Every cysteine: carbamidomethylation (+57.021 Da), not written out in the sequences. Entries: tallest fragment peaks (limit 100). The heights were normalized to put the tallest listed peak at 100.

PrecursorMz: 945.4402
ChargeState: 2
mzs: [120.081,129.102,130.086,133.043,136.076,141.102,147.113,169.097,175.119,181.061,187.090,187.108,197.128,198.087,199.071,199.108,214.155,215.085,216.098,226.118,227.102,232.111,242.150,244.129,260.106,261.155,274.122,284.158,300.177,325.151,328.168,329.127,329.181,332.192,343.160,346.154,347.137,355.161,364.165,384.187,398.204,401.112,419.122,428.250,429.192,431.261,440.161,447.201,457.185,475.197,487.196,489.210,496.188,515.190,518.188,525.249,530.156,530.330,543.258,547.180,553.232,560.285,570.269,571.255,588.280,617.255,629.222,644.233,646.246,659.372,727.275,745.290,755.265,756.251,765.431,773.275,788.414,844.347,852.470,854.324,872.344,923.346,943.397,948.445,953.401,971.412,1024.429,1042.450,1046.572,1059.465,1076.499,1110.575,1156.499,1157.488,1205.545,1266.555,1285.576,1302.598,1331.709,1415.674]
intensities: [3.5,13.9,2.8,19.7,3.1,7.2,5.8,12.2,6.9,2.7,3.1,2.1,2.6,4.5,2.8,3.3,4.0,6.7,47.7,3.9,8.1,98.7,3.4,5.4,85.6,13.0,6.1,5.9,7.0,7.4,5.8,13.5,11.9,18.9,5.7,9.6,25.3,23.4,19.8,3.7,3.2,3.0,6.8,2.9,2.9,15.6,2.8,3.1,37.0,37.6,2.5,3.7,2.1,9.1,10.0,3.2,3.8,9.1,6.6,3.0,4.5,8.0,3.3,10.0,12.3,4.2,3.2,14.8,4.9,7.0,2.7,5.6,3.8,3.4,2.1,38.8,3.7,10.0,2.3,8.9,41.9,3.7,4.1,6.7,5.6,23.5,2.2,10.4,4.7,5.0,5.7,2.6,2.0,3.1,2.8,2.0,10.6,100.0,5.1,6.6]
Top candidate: CVSQIPEQCEEVVANK
Confidence in the match: 99%
Alternative assignments: none in contention
Modifications: only the fixed ones
Calculated mass: 1888.8659 Da
Bond coverage: 14 of 15
Observed mass: 1888.866 Da
Order not fixed by the main ion series: C1-V2
Explained peaks: 147.113 (y(1)) | 261.155 (y(2)) | 332.192 (y(3)) | 431.261 (y(4)) | 530.330 (y(5)) | 659.372 (y(6)) | 788.414 (y(7)) | 948.445 (y(8)) | 1076.499 (y(9)) | 1205.545 (y(10)) | 1302.598 (y(11)) | 1415.674 (y(12)) | 260.106 (b(2)) | 347.137 (b(3)) | 475.197 (b(4)) | 588.280 (b(5)) | 129.102 (y(1)-H2O) | 130.086 (y(1)-NH3) | 244.129 (y(2)-NH3) | 1285.576 (y(11)-NH3) | 329.127 (b(3)-H2O) | 457.185 (b(4)-H2O) | 570.269 (b(5)-H2O) | 571.255 (b(5)-NH3) | 133.043 (a(1)) | 232.111 (a(2)) | 447.201 (a(4)) | 560.285 (a(5)) | 169.097 (internal VS-H2O) | 187.108 (internal VS) | 198.087 (internal SQ-H2O) | 199.108 (internal PE-CO) | 214.155 (internal QI-CO) | 216.098 (internal SQ) | 227.102 (internal PE) | 242.150 (internal QI) | 329.181 (internal SQI) | 355.161 (internal PEQ) | 401.112 (internal CEE-H2O) | 419.122 (internal CEE) | 428.250 (internal VSQI) | 515.190 (internal PEQC) | 518.188 (internal CEEV) | 547.180 (internal EQCE) | 644.233 (internal PEQCE) | 773.275 (internal PEQCEE)

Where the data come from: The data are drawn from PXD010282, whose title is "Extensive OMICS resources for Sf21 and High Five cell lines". Species in the dataset: Spodoptera frugiperda and Trichoplusia ni. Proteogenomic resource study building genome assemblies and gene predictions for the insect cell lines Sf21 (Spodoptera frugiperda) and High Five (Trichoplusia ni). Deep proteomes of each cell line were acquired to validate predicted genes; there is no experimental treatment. Recorded for this sample: strain: Sf21; material: cells; extract: tryptic peptides, high pH reversed-phase prefractionated; method: MaxQuant Andromeda peak list, HCD FTMS. enzyme=trypsin. Multiply charged fragments may be listed at their singly charged m/z, since the data were charge-deconvoluted.